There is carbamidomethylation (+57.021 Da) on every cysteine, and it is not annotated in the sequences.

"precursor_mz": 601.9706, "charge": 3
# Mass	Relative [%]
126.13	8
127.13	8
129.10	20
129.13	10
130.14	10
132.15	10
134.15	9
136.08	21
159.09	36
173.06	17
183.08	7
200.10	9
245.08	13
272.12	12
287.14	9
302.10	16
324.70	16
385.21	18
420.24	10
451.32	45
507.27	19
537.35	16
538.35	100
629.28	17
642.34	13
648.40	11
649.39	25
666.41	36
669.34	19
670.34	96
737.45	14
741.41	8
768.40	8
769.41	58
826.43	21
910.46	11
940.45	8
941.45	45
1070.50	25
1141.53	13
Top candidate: CRTPNPALKNGQYWV
Confidence: 0.60
Close rivals: other - 0.40
Precursor neutral mass: 1802.890 Da
Annotation:
- 159.09: immonium W
- 136.08: immonium Y
- 669.34: b12^2
- 629.28: b5
- 910.46: b8

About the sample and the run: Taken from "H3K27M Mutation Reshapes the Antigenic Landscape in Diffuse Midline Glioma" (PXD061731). Species of origin: Homo sapiens. Recorded for this sample: strain: BT245; material: cells; genotype: H3K27M mutant (parental); health: diffuse midline glioma, H3K27-altered; treatment: untreated; medium: tumour stem medium; extract: HLA class I immunoprecipitation (W6/32). These are peptides measured without any protease digest. Instrument: Orbitrap Exploris 480 (fragmentation by HCD).